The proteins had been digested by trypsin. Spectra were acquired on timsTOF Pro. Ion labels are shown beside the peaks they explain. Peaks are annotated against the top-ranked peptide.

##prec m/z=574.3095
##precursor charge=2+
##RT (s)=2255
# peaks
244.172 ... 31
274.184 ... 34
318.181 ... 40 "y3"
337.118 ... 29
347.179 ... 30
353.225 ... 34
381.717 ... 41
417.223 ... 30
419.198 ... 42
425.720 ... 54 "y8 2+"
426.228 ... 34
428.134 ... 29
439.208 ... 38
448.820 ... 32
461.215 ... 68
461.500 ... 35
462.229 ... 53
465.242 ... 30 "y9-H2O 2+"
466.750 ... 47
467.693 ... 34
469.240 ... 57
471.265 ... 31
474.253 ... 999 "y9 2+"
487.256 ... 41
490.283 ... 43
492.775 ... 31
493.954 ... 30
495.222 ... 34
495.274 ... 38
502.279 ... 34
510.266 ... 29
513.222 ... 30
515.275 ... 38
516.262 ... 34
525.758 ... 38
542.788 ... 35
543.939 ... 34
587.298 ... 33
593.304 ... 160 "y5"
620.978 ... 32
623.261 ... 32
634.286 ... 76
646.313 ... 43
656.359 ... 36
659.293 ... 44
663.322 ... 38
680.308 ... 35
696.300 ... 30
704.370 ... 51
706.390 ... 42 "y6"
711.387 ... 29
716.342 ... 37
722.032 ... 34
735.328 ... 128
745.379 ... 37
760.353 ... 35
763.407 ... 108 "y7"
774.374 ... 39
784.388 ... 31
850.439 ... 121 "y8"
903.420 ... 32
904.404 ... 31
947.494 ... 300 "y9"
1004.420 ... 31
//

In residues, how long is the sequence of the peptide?
The peptide has 11 residues.

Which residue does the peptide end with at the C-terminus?
K (lysine).

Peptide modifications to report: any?
None.

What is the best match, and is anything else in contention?
SIPSGIFQGNK
Assignment confidence: firm

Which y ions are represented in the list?
y3, y5, y6, y7, y8 and y9.

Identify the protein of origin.
Adenylosuccinate synthetase (purA, A0A5C6KV26), residues 54 to 64.

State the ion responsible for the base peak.
m/z 474.253 is identified as y9 2+, representing the last 9 residues (PSGIFQGNK), charge 2+.

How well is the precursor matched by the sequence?
The error is +1.0 ppm, given a calculated m/z of 574.3089.